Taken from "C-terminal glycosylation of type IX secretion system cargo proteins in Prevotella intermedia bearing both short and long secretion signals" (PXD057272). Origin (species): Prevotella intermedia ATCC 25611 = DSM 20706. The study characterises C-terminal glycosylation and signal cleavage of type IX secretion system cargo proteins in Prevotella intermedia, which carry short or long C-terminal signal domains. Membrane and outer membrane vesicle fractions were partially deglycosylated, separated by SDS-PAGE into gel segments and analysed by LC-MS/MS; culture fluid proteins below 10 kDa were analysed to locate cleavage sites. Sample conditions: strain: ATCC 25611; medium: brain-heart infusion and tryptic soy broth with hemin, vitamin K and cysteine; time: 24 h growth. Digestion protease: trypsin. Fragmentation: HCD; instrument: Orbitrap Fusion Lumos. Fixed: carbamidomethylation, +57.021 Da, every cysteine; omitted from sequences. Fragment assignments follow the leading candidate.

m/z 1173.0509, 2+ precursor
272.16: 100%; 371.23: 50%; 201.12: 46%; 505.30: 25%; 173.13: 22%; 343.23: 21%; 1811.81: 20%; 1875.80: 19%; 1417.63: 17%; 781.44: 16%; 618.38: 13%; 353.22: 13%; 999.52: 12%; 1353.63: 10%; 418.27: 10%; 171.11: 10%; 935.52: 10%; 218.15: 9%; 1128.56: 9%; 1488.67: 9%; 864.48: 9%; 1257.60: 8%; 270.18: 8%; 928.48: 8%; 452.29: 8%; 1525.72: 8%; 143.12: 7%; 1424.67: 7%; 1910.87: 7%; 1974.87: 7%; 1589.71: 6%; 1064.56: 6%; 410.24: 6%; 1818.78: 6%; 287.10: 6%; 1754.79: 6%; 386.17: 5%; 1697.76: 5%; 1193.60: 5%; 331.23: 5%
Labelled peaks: 218.15: y2 | 331.23: y3 | 418.27: y4 | 505.30: y5 | 618.38: y6 | 781.44: y7 | 999.52: y9 | 1128.56: y10 | 1257.60: y11 | 1488.67: y13 | 1589.71: y14 | 1818.78: y17 | 1875.80: y18 | 1974.87: y19 | 201.12: b2 | 272.16: b3 | 371.23: b4 | 928.48: b11 | 1417.63: b15 | 864.48: y8-CH4SO | 935.52: y9-CH4SO | 1064.56: y10-CH4SO | 1193.60: y11-CH4SO | 1353.63: y12-CH4SO | 1424.67: y13-CH4SO | 1525.72: y14-CH4SO | 1697.76: y16-CH4SO | 1754.79: y17-CH4SO | 1811.81: y18-CH4SO | 1910.87: y19-CH4SO | 353.22: b4-H2O | 452.29: b5-H2O | 173.13: a2 | 343.23: a4 | 143.12: int(VA-CO) | 171.11: int(VA) | 270.18: int(VAV) | 287.10: int(GGGD)
Suggested sequence: TVAVVGGGDTACEEAM[Oxidation]YLSSLAK
Match probability: 99%
Next best: nothing close
Formula: C98H161N25O37S2; Theoretical neutral mass: 2344.0927 Da; Error: -2.3 ppm; Share of listed intensity explained: 98%